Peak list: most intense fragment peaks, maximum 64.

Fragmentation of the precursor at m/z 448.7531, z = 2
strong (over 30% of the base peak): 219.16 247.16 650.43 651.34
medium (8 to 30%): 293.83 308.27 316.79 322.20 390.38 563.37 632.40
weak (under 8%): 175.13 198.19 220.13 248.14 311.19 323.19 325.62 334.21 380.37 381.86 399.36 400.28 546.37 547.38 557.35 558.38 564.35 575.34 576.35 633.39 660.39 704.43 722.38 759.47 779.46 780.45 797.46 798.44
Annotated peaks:
m/z 650.43: y5
m/z 651.34: y5 13C
m/z 219.16: a2
m/z 247.16: b2
m/z 316.79: y5-H2O++
m/z 390.38: y6-H2O++
m/z 632.40: y5-H2O
m/z 322.20: y2
m/z 563.37: y4
m/z 797.46: y6
m/z 399.36: y6++
m/z 175.13: y1
m/z 798.44: y6 13C
m/z 575.34: b5
m/z 779.46: y6-H2O
m/z 334.21: b3
m/z 546.37: y4-NH3
m/z 564.35: y4 13C
m/z 557.35: b5-H2O
m/z 722.38: b6
m/z 576.35: b5 13C
m/z 704.43: b6-H2O
Leading candidate: VFSQIFR
Certainty: near certain
Elemental formula: C43H65N11O10 | Error: +0.1 ppm | Intensity explained: 84% | Bonds covered: 5 of 6 | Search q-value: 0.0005 | Neutral mass: 895.492 Da | Residues the ladder does not order: Q4-I5

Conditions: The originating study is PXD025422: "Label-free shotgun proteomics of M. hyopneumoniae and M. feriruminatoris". The study's record names Mesomycoplasma hyopneumoniae 232 and Mycoplasma feriruminatoris. The sample: strain: 232; material: cells; medium: Hayflick medium without glucose with 0.5% sodium pyruvate; time: 48 h growth. Peptides were produced with trypsin as the protease. Instrument: LTQ Orbitrap Velos, CID. The fragment scans are low resolution (about ±0.5 m/z).